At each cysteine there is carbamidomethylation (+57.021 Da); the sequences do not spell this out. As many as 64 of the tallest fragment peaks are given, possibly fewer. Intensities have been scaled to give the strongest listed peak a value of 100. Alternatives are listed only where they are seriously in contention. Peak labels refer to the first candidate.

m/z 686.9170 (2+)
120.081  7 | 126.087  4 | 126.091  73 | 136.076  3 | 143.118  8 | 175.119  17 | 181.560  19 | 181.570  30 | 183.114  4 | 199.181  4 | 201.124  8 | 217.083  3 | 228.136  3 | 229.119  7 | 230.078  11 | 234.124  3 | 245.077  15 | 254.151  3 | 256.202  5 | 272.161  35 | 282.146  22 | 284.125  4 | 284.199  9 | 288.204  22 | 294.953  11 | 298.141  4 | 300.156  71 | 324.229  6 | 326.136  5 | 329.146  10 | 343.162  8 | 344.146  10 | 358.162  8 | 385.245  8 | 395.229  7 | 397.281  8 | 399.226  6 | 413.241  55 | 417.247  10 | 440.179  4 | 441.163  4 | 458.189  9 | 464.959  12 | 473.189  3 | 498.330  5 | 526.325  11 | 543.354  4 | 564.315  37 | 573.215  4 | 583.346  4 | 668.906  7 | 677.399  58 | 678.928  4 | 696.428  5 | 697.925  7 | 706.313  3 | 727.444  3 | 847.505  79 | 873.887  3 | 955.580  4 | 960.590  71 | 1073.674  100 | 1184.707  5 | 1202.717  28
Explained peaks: 175.119 = y1; 288.204 = y2; 417.247 = y3; 564.315 = y4; 677.399 = y5; 847.505 = y6; 960.590 = y7; 1073.674 = y8; 1202.717 = y9; 300.156 = b2; 413.241 = b3; 526.325 = b4; 696.428 = b5; 1184.707 = y9-H2O; 282.146 = b2-H2O; 395.229 = b3-H2O; 143.118 = a1; 272.161 = a2; 385.245 = a3; 498.330 = a4; 256.202 = internal-LK[Acetyl]-CO; 284.199 = internal-LK[Acetyl]; 397.281 = internal-LLK[Acetyl]; 120.081 = immonium F; 126.091 = immonium K(ac)-NH3
Likeliest peptide: K[Acetyl]ELLK[Acetyl]IFELR
Estimated probability: 0.90
Mods: acetylation on K1 and acetylation on K5
Elemental formula: C65H109N15O17
Theoretical neutral mass: 1371.8126 Da
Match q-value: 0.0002
Measured neutral mass: 1371.819 Da
Order not fixed by the main ion series: none

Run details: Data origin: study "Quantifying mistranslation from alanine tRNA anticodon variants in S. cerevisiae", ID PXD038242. The sample derives from Saccharomyces cerevisiae. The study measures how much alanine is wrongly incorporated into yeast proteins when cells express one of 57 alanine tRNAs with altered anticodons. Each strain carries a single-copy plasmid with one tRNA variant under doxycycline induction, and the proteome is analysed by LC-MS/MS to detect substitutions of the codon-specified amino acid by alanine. Recorded for this sample: material: cells; medium: medium lacking leucine and uracil. Enzyme used for proteolysis: trypsin. Instrument = Orbitrap Eclipse; fragmentation = HCD.